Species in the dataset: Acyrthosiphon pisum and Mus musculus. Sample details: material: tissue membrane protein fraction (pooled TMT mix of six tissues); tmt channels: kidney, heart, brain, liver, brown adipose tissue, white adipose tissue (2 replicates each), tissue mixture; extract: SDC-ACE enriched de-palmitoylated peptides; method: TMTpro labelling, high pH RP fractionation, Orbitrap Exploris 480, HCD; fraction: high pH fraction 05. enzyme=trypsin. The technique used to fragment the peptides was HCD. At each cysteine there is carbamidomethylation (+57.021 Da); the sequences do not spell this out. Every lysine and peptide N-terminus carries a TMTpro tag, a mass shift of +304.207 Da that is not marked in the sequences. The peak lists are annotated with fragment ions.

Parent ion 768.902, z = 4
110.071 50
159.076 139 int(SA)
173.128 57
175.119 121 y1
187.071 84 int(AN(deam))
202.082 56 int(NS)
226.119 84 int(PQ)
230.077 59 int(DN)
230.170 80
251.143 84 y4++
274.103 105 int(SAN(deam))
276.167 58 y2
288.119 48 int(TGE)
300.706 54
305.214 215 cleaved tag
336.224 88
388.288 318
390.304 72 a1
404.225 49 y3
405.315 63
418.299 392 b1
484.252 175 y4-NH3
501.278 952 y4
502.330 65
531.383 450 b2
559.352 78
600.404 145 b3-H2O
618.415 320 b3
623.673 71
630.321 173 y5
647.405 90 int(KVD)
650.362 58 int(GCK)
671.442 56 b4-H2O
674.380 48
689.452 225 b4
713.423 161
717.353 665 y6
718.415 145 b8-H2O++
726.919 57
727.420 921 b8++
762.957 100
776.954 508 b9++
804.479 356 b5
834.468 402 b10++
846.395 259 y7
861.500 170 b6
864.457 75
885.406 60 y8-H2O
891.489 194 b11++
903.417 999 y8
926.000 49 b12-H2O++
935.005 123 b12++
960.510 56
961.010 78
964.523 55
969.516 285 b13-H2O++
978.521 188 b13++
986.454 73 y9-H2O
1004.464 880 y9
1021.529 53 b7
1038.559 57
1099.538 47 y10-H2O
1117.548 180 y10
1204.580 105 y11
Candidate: IISAN(deam)GCKVDNSSLTGESEPQTR
Estimated confidence: almost certain, 99%
Elemental formula: C115[13C]14H216N32[15N]4O47S; Backbone bonds with an ion: 22 of 22; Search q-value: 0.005; Protein match: Sodium/potassium-transporting ATPase subunit alpha-1 (Atp1a1, Q8VDN2); Protein's organism: Mus musculus; Neutral mass: 3071.579 Da